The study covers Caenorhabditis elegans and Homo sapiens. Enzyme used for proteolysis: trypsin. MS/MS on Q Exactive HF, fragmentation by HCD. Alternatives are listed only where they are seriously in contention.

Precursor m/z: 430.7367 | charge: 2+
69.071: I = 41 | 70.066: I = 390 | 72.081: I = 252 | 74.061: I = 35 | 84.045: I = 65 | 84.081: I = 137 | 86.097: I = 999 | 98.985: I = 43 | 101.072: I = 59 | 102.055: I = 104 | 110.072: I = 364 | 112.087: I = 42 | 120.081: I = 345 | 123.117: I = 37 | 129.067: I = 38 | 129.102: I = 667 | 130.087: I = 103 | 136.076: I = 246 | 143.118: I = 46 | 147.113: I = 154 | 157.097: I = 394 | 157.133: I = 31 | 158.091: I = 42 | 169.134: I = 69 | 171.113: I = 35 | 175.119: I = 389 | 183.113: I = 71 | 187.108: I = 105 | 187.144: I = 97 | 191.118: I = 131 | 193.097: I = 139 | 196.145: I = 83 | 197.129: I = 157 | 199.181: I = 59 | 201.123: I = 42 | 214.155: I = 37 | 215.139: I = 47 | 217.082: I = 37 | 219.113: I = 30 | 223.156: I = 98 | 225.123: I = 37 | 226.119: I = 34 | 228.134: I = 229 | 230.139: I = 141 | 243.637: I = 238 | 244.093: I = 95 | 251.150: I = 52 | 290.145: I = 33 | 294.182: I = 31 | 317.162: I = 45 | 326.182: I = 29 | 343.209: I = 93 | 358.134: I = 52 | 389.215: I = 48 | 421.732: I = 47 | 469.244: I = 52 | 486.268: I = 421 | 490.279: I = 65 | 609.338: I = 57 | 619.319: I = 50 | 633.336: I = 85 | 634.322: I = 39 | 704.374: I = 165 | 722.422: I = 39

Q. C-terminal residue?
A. Arginine, R.

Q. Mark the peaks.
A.
175.119 y1 +R
290.145 y2 +D
389.215 y3 +V
486.268 y4 +P
243.637 y4++
633.336 y5 +F
704.374 y6 +A
157.097 b2 +GV
228.134 b3 +A
158.091 y1-NH3
469.244 y4-NH3
129.102 a2
421.732 p-H2O++
143.118 internal VA-CO
169.134 internal PV-CO
171.113 internal VA
191.118 internal AF-CO
197.129 internal PV
219.113 internal AF
70.066 imm. P
72.081 imm. V
112.087 imm. R-NH3
120.081 imm. F

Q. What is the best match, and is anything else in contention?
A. GVAFPVDR - 0.99